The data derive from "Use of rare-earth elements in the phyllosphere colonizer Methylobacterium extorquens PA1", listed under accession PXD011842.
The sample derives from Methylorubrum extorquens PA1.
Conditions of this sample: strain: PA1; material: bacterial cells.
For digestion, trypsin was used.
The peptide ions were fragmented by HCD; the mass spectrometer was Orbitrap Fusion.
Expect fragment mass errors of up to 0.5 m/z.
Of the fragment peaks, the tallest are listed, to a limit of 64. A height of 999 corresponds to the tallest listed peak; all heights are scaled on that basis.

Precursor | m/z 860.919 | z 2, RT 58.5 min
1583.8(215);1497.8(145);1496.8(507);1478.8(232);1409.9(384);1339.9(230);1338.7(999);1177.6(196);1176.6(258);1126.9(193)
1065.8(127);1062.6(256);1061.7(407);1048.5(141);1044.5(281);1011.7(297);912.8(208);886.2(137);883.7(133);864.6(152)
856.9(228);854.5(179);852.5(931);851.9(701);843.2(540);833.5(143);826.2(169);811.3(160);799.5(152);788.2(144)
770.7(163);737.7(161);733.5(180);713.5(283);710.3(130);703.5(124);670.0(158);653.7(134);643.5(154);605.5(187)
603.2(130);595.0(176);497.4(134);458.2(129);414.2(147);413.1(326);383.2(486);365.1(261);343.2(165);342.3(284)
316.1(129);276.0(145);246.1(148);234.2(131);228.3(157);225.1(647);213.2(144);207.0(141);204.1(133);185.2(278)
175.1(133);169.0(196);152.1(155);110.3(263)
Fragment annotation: {"175.1": "y1 +R", "799.5": "y7", "1011.7": "y9 +VI", "1126.9": "y10 +D", "1338.7": "y12 +PD", "670.0": "y12^2+", "1409.9": "y13 +A", "1496.8": "y14 +S", "1583.8": "y15 +S", "225.1": "b2 +HS", "383.2": "b4 +SA", "710.3": "b7 +PDD", "1478.8": "y14-H2O", "207.0": "b2-H2O", "365.1": "b4-H2O", "851.9": "p-H2O^2+", "1339.9": "y12 13C", "1497.8": "y14 13C"}
Ranking:
#1 HSSAPDDVIFTGATFR | very high, 99%
Formula: C76H113N21O25
Backbone bonds with an ion: 8 of 15
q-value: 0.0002
Source protein: UDP-N-acetylenolpyruvoylglucosamine reductase (murB, A9VWV7)
Taxon: Methylorubrum extorquens
Precursor neutral mass: 1719.823 Da